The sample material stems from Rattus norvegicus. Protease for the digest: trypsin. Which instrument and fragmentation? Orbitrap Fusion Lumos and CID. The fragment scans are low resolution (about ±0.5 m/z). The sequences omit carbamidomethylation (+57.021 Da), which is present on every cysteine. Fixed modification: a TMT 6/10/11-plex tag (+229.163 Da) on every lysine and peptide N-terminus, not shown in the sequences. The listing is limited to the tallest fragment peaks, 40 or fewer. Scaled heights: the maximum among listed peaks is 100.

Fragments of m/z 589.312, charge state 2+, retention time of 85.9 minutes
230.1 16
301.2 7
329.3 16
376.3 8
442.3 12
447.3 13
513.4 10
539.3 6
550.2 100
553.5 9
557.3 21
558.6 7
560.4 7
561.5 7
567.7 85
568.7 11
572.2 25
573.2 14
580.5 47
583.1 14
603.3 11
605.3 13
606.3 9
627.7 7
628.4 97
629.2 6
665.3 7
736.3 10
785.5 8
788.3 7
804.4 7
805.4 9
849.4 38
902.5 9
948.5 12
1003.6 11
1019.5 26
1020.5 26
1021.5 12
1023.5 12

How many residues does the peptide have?
Residues: 8.

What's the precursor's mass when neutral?
M = (m/z − 1.00728) × 2 = 1176.609 Da.

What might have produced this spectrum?
* VLADCNTR: very high, 99%

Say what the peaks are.
a1 = 301.2; b1 = 329.3; b2 = 442.3; b3 = 513.4; y4 = 550.2; precursor-H2O^2+ = 580.5; b4 = 628.4; b4 M+1 = 629.2; y5 = 665.3; y6 = 736.3; b5 = 788.3; y7 = 849.4; b6 = 902.5; b7 = 1003.6

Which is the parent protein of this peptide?
Solute carrier organic anion transporter family member 1A1 (Slco1a1, P46720), residues 435 to 442 (shared; other genes: 6).